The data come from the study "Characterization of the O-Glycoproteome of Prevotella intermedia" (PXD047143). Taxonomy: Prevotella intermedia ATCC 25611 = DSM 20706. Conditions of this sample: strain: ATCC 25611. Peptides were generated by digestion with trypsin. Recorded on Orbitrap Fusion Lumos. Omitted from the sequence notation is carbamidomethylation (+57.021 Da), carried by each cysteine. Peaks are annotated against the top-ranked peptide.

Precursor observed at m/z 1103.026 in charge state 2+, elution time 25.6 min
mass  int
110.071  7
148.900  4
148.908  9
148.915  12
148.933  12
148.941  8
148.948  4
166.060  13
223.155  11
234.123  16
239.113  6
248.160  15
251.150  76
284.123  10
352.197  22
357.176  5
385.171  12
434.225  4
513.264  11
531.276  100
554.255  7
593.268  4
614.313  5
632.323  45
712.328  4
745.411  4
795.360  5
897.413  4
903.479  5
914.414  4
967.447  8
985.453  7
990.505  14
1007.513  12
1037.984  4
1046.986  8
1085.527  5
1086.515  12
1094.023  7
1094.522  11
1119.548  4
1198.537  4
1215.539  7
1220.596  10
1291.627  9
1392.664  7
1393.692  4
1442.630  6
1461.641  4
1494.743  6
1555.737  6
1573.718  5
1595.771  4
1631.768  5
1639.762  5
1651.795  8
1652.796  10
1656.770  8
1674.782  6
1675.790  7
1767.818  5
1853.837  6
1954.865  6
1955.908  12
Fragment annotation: 110.071: Imm-H, 223.155: a2+, 239.113: internal-HT, 248.160: y2+, 251.150: b2+, 284.123: internal-PGE, 352.197: b3+, 385.171: internal-TPGE, 434.225: y4+, 513.264: y5-H2O+, 531.276: y5+, 554.255: b5+, 593.268: b6-H2O+, 614.313: y6-H2O+, 632.323: y6+, 712.328: b7+, 745.411: y7+, 795.360: b8-H2O+, 903.479: y9+, 914.414: b9+, 967.447: b10-H2O+, 985.453: b10+, 990.505: y10+, 1037.984: y21-NH3++, 1086.515: b11+, 1094.023: p-H2O++, 1094.522: p-NH3++, 1119.548: y11+, 1198.537: b12-NH3+, 1215.539: b12+, 1220.596: y12+, 1291.627: y13+, 1392.664: y14+, 1442.630: b15-H2O+, 1555.737: b16-H2O+, 1573.718: b16+, 1651.795: y17+, 1652.796: y17+ M+1, 1656.770: b17-H2O+, 1674.782: b17+, 1675.790: b17+ M+1, 1853.837: y19+
Possible peptides:
1. LHTSN(+0.98)GTTTATESGTITPGETK | 98%
Modified residues: deamidation on N5
Calculated monoisotopic mass: 2204.0445 Da
Explained intensity: 76%